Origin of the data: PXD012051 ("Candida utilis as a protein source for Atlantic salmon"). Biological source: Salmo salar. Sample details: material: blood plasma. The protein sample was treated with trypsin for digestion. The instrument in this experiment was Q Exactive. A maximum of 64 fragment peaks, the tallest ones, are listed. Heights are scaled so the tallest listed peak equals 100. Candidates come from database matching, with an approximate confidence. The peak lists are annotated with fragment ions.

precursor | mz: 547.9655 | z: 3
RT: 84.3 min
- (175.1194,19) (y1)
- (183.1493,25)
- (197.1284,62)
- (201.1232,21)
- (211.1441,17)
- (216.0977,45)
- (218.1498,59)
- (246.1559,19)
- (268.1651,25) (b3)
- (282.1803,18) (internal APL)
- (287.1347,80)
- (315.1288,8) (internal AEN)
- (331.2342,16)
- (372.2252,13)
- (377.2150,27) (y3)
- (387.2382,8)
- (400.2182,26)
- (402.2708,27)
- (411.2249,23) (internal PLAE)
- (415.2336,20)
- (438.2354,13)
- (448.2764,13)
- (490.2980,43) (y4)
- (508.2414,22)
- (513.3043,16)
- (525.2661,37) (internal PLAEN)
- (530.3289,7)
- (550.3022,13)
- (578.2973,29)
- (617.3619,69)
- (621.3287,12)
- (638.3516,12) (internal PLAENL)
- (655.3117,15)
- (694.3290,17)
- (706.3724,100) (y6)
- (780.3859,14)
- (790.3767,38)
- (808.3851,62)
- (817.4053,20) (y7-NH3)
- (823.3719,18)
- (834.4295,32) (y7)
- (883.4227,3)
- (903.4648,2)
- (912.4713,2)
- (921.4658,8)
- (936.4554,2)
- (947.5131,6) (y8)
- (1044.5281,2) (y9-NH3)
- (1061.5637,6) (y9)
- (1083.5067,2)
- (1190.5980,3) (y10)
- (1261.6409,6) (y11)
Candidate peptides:
#1 VAPLAENLQSELTTR | very strong
Modified residues: none
Calculated monoisotopic mass: 1640.8733 Da
Intensity explained: 32%
Cleavages seen: 10 of 14
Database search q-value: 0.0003
Precursor neutral mass: 1640.875 Da